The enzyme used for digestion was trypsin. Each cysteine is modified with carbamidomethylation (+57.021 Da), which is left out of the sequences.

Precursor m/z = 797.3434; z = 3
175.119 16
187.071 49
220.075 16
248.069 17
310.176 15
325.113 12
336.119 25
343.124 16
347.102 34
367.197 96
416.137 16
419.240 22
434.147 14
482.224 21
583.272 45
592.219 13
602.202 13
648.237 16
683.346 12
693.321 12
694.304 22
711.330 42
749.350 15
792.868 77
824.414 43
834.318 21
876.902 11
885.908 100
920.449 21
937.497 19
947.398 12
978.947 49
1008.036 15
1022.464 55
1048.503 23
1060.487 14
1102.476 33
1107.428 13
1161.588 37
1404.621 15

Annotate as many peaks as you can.
310.18 y2 +YK, 367.20 y3 +G, 482.22 y4 +D, 583.27 y5 +T, 711.33 y6 +Q, 824.41 y7 +I, 937.50 y8 +I, 749.35 y12²⁺, 792.87 y13²⁺ +S, 885.91 y14²⁺ +W, 978.95 y15²⁺ +W, 1022.46 y16²⁺ +S, 1102.48 y17²⁺ +C, 187.07 b2 +GE, 347.10 b3 +C, 693.32 y6-H2O, 694.30 y6-NH3, 876.90 y14-H2O²⁺, 602.20 b5-H2O, 220.08 int CS-CO, 248.07 int CS, 336.12 int DGY, 416.14 int CSW-H2O, 434.15 int CSW

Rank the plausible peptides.
GECSWWSCREDIIQTDGYK (confidence 0.99)

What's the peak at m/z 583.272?
The ion at m/z 583.272 is y5, corresponding to the last 5 residues (TDGYK), charge 1+.

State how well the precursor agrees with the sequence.
The theoretical m/z is 797.3441, which gives an error of -0.8 ppm.

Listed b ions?
b2 and b3.

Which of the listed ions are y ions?
y2, y3, y4, y5, y6, y7, y8, y12, y13, y14, y15, y16 and y17.